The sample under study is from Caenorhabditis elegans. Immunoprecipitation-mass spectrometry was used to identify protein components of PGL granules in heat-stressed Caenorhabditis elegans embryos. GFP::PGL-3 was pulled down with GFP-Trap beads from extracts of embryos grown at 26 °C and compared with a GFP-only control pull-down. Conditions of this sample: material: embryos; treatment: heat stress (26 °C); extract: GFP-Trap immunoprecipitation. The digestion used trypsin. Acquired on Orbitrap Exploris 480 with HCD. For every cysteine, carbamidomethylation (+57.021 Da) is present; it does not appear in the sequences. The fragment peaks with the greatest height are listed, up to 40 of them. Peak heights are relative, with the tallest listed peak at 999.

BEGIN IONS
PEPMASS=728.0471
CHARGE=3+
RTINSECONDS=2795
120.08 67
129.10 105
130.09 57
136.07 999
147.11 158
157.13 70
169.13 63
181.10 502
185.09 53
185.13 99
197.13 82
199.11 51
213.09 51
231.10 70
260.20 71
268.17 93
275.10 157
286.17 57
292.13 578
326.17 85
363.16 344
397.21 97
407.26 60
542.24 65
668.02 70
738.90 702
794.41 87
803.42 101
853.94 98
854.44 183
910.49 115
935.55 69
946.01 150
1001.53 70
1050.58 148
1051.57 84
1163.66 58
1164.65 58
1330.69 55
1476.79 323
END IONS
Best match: YQALTEPSELDTGKELFIK (prob. 0.99)
PTMs: none
Formula: C99H156N22O33
Precursor mass error: -0.5 ppm
Share of listed intensity explained: 83%
Bond coverage: 11 of 18
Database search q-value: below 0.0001
Protein: Heat shock protein 90 (hsp-90, Q18688)
Neutral mass: 2181.119 Da
Order taken from the database: Y1-Q2, P7-E9, T12-L16
Fragment matches:
y1: 147.11
y2: 260.20
y3: 407.26
y8: 935.55
y9: 1050.58
y10: 1163.66
y13: 1476.79
y13++: 738.90
y14++: 803.42
y15++: 853.94
y16++: 910.49
y17++: 946.01
b2: 292.13
b3: 363.16
y1-H2O: 129.10
y1-NH3: 130.09
y14-H2O++: 794.41
y18-NH3++: 1001.53
b2-NH3: 275.10
internal AL-CO: 157.13
internal PS: 185.09
internal AL: 185.13
internal TE-H2O: 213.09
internal TE: 231.10
internal ALT-H2O: 268.17
internal ALT: 286.17
internal PSELD: 542.24
immonium F: 120.08
immonium Y: 136.07
y15++ iso1: 854.44
y10 iso1: 1164.65